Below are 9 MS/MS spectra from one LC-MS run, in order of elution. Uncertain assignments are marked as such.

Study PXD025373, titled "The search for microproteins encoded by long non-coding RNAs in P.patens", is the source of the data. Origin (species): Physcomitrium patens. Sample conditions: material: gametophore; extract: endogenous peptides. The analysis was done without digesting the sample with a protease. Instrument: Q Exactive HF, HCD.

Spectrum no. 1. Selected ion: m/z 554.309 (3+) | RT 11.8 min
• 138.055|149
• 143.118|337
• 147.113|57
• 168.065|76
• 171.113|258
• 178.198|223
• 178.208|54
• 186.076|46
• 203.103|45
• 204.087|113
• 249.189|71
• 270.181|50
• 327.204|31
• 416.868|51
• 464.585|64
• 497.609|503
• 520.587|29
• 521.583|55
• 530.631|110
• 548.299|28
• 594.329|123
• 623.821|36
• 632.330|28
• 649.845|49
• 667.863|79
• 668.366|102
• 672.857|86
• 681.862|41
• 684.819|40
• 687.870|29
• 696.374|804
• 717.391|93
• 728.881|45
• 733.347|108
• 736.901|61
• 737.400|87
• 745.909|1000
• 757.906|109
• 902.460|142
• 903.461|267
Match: AVVGFGKKRGPNSSEK
Confidence in the match: high
Matched peaks:
• 138.055|149 ?
• 143.118|337 a2+
• 147.113|57 y1+
• 168.065|76 ?
• 171.113|258 b2+
• 178.198|223 ?
• 178.208|54 ?
• 186.076|46 ?
• 203.103|45 ?
• 204.087|113 ?
• 249.189|71 ?
• 270.181|50 b3+
• 327.204|31 b4+
• 416.868|51 ?
• 464.585|64 y13+++
• 497.609|503 y14+++
• 520.587|29 ?
• 521.583|55 ?
• 530.631|110 y15+++
• 548.299|28 ?
• 594.329|123 y11++
• 623.821|36 ?
• 632.330|28 ?
• 649.845|49 ?
• 667.863|79 y12++
• 668.366|102 y12++ 13C
• 672.857|86 ?
• 681.862|41 ?
• 684.819|40 ?
• 687.870|29 ?
• 696.374|804 y13++
• 717.391|93 ?
• 728.881|45 ?
• 733.347|108 ?
• 736.901|61 y14-H2O++
• 737.400|87 y14-NH3++
• 745.909|1000 y14++
• 757.906|109 b15++
• 902.460|142 ?
• 903.461|267 ?

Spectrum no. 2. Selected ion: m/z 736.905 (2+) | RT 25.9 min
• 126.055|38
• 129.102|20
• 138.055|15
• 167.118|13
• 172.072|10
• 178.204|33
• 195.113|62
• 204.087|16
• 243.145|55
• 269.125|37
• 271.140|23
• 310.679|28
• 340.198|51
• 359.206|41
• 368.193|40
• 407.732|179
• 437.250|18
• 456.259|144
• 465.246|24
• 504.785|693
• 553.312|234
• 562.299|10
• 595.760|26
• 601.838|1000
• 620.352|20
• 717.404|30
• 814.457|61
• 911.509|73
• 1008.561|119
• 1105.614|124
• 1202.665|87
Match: GGGVPPPPPPPPPPRG
Confidence in the match: very high
Matched peaks:
• 126.055|38 ?
• 129.102|20 ?
• 138.055|15 ?
• 167.118|13 internal PP-CO
• 172.072|10 b3+
• 178.204|33 ?
• 195.113|62 internal PP
• 204.087|16 ?
• 243.145|55 a4+
• 269.125|37 ?
• 271.140|23 b4+
• 310.679|28 ?
• 340.198|51 a5+
• 359.206|41 ?
• 368.193|40 b5+
• 407.732|179 y8++
• 437.250|18 a6+
• 456.259|144 y9++
• 465.246|24 b6+
• 504.785|693 y10++
• 553.312|234 y11++
• 562.299|10 b7+
• 595.760|26 ?
• 601.838|1000 y12++
• 620.352|20 y6+
• 717.404|30 y7+
• 814.457|61 y8+
• 911.509|73 y9+
• 1008.561|119 y10+
• 1105.614|124 y11+
• 1202.665|87 y12+

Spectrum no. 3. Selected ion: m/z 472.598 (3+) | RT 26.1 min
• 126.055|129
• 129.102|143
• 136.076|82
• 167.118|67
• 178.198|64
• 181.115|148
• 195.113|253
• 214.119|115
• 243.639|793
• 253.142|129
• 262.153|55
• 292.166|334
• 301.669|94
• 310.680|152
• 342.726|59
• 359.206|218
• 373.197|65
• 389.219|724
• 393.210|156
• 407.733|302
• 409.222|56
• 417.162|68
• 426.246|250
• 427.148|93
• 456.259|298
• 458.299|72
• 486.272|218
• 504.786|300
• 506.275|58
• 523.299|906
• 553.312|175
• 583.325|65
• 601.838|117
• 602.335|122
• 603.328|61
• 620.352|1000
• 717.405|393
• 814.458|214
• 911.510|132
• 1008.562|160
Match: GGVPPPPPPPPPPRG
Confidence in the match: very high
Matched peaks:
• 126.055|129 ?
• 129.102|143 ?
• 136.076|82 ?
• 167.118|67 internal PP-CO
• 178.198|64 ?
• 181.115|148 ?
• 195.113|253 internal PP
• 214.119|115 b3+
• 243.639|793 ?
• 253.142|129 ?
• 262.153|55 y5++
• 292.166|334 internal PPP
• 301.669|94 ?
• 310.680|152 y6++
• 342.726|59 ?
• 359.206|218 y7++
• 373.197|65 ?
• 389.219|724 internal PPPP
• 393.210|156 ?
• 407.733|302 y8++
• 409.222|56 y4-NH3+
• 417.162|68 ?
• 426.246|250 y4+
• 427.148|93 ?
• 456.259|298 y9++
• 458.299|72 ?
• 486.272|218 internal PPPPP
• 504.786|300 y10++
• 506.275|58 y5-NH3+
• 523.299|906 y5+
• 553.312|175 y11++
• 583.325|65 internal PPPPPP
• 601.838|117 y12++
• 602.335|122 b7+
• 603.328|61 y6-NH3+
• 620.352|1000 y6+
• 717.405|393 y7+
• 814.458|214 y8+
• 911.510|132 y9+
• 1008.562|160 y10+

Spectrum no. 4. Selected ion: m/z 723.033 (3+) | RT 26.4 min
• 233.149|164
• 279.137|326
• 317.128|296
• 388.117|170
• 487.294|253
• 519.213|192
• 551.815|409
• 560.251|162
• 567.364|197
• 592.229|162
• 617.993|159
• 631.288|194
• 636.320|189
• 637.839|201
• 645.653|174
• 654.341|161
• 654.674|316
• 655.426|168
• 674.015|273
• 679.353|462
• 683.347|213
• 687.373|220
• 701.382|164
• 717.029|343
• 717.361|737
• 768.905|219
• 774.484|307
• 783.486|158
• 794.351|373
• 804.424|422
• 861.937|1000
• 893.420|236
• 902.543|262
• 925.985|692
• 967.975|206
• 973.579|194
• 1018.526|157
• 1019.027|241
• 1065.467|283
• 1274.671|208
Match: MGQKDAYVGDEAQSKRGILT
Confidence in the match: very high
Matched peaks:
• 233.149|164 y2+
• 279.137|326 ?
• 317.128|296 b3+
• 388.117|170 ?
• 487.294|253 y9++
• 519.213|192 ?
• 551.815|409 y10++
• 560.251|162 b5+
• 567.364|197 ?
• 592.229|162 ?
• 617.993|159 ?
• 631.288|194 b6+
• 636.320|189 ?
• 637.839|201 y12++
• 645.653|174 ?
• 654.341|161 ?
• 654.674|316 ?
• 655.426|168 ?
• 674.015|273 ?
• 679.353|462 y19+++
• 683.347|213 ?
• 687.373|220 y13++
• 701.382|164 ?
• 717.029|343 parent-H2O+++
• 717.361|737 parent-NH3+++
• 768.905|219 y14++
• 774.484|307 y7+
• 783.486|158 ?
• 794.351|373 b7+
• 804.424|422 y15++
• 861.937|1000 y16++
• 893.420|236 b8+
• 902.543|262 y8+
• 925.985|692 y17++
• 967.975|206 b18++
• 973.579|194 y9+
• 1018.526|157 y19++
• 1019.027|241 y19++ 13C
• 1065.467|283 b10+
• 1274.671|208 y12+

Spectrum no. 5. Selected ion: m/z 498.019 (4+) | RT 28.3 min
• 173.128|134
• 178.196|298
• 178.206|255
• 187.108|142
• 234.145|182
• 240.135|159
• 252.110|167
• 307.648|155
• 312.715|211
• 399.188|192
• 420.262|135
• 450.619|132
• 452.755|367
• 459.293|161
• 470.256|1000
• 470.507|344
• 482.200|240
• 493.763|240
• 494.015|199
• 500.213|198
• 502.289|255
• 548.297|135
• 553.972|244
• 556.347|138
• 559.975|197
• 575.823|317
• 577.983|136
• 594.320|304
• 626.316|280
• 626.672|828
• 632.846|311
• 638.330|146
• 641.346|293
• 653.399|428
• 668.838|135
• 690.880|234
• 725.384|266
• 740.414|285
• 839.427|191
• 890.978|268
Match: (-17.03)-QSIEKGVNFVHNPPPKKS
Confidence in the match: very high
Matched peaks:
• 173.128|134 ?
• 178.196|298 ?
• 178.206|255 ?
• 187.108|142 ?
• 234.145|182 y2+
• 240.135|159 ?
• 252.110|167 internal HN
• 307.648|155 ?
• 312.715|211 ?
• 399.188|192 ?
• 420.262|135 internal PPPK
• 450.619|132 ?
• 452.755|367 y8++
• 459.293|161 y4+
• 470.256|1000 ?
• 470.507|344 ?
• 482.200|240 ?
• 493.763|240 parent-NH3++++
• 494.015|199 parent-NH3++++ 13C
• 500.213|198 ?
• 502.289|255 y9++
• 548.297|135 ?
• 553.972|244 ?
• 556.347|138 y5+
• 559.975|197 y15+++
• 575.823|317 y10++
• 577.983|136 ?
• 594.320|304 ?
• 626.316|280 b6+
• 626.672|828 ?
• 632.846|311 y11++
• 638.330|146 ?
• 641.346|293 ?
• 653.399|428 y6+
• 668.838|135 b12++
• 690.880|234 ?
• 725.384|266 b7+
• 740.414|285 ?
• 839.427|191 b8+
• 890.978|268 ?

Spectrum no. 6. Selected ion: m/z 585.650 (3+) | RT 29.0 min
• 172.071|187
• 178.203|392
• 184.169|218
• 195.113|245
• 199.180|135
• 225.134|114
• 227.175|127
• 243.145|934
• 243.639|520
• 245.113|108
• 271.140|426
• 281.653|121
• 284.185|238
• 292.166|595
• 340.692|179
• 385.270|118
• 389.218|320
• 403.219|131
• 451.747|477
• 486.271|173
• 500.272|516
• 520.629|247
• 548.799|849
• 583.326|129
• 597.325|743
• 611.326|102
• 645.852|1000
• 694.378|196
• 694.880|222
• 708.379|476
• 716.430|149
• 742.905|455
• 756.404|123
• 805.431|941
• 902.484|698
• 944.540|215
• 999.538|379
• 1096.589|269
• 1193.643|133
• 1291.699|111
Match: GGGVPPPPPPPPPPRGGPGA
Confidence in the match: very high
Matched peaks:
• 172.071|187 b3+
• 178.203|392 ?
• 184.169|218 ?
• 195.113|245 internal PP
• 199.180|135 ?
• 225.134|114 ?
• 227.175|127 ?
• 243.145|934 a4+
• 243.639|520 ?
• 245.113|108 ?
• 271.140|426 b4+
• 281.653|121 ?
• 284.185|238 ?
• 292.166|595 internal PPP
• 340.692|179 ?
• 385.270|118 ?
• 389.218|320 internal PPPP
• 403.219|131 y9++
• 451.747|477 y10++
• 486.271|173 internal PPPPP
• 500.272|516 y11++
• 520.629|247 ?
• 548.799|849 y12++
• 583.326|129 internal PPPPPP
• 597.325|743 y13++
• 611.326|102 y7+
• 645.852|1000 y14++
• 694.378|196 y15++
• 694.880|222 y15++ 13C
• 708.379|476 y8+
• 716.430|149 ?
• 742.905|455 y16++
• 756.404|123 b9+
• 805.431|941 y9+
• 902.484|698 y10+
• 944.540|215 ?
• 999.538|379 y11+
• 1096.589|269 y12+
• 1193.643|133 y13+
• 1291.699|111 ?

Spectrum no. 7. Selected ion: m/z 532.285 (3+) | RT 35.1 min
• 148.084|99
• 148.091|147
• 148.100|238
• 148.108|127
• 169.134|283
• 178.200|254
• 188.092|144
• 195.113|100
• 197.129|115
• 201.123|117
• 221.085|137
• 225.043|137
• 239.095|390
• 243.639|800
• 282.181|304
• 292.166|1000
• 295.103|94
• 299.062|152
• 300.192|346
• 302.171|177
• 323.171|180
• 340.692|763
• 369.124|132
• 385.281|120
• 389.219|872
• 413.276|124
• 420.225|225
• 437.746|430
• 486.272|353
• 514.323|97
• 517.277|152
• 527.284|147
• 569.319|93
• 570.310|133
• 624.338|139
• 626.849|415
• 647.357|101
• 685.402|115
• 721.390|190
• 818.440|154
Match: no confident match

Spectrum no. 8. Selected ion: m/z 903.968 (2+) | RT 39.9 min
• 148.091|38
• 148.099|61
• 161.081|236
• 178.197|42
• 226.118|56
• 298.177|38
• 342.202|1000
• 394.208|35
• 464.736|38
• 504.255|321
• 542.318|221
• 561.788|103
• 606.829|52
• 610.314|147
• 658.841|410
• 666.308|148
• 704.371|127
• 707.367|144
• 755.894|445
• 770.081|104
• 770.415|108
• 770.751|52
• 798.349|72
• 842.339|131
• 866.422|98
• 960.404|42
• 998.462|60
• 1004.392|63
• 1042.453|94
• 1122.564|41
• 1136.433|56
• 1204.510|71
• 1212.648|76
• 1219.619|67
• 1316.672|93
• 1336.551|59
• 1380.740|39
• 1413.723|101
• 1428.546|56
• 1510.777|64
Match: GAPAPPPPPPPPFGGRPNS
Confidence in the match: high
Matched peaks:
• 148.091|38 ?
• 148.099|61 ?
• 161.081|236 ?
• 178.197|42 ?
• 226.118|56 b3+
• 298.177|38 ?
• 342.202|1000 ?
• 394.208|35 b5+
• 464.736|38 y9++
• 504.255|321 y10-H2O++
• 542.318|221 ?
• 561.788|103 y11++
• 606.829|52 ?
• 610.314|147 y12++
• 658.841|410 y13++
• 666.308|148 ?
• 704.371|127 ?
• 707.367|144 y14++
• 755.894|445 y15++
• 770.081|104 ?
• 770.415|108 ?
• 770.751|52 ?
• 798.349|72 ?
• 842.339|131 ?
• 866.422|98 ?
• 960.404|42 ?
• 998.462|60 ?
• 1004.392|63 ?
• 1042.453|94 ?
• 1122.564|41 y11+
• 1136.433|56 ?
• 1204.510|71 ?
• 1212.648|76 ?
• 1219.619|67 y12+
• 1316.672|93 y13+
• 1336.551|59 ?
• 1380.740|39 ?
• 1413.723|101 y14+
• 1428.546|56 ?
• 1510.777|64 y15+

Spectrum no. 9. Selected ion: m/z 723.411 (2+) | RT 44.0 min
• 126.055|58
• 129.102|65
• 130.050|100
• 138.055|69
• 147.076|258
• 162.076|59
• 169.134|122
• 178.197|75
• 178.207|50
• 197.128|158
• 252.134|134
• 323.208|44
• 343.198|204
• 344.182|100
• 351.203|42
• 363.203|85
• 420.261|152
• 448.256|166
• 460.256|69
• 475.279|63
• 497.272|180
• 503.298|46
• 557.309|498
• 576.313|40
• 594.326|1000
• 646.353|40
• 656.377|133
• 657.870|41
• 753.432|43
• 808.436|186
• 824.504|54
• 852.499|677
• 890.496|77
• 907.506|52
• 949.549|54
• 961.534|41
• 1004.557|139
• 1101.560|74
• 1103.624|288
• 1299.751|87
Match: VPVPPPPPAPPGPVQ
Confidence in the match: high
Matched peaks:
• 126.055|58 ?
• 129.102|65 ?
• 130.050|100 y1-NH3+
• 138.055|69 ?
• 147.076|258 y1+
• 162.076|59 ?
• 169.134|122 a2+
• 178.197|75 ?
• 178.207|50 ?
• 197.128|158 b2+
• 252.134|134 internal PPG
• 323.208|44 ?
• 343.198|204 y3+
• 344.182|100 ?
• 351.203|42 internal PGPV
• 363.203|85 internal PPPA
• 420.261|152 ?
• 448.256|166 internal PPGPV
• 460.256|69 internal PPPPA
• 475.279|63 ?
• 497.272|180 y5+
• 503.298|46 ?
• 557.309|498 internal PPPPPA
• 576.313|40 ?
• 594.326|1000 y6+
• 646.353|40 ?
• 656.377|133 ?
• 657.870|41 ?
• 753.432|43 ?
• 808.436|186 ?
• 824.504|54 a9+
• 852.499|677 b9+
• 890.496|77 ?
• 907.506|52 ?
• 949.549|54 b10+
• 961.534|41 ?
• 1004.557|139 ?
• 1101.560|74 ?
• 1103.624|288 b12+
• 1299.751|87 b14+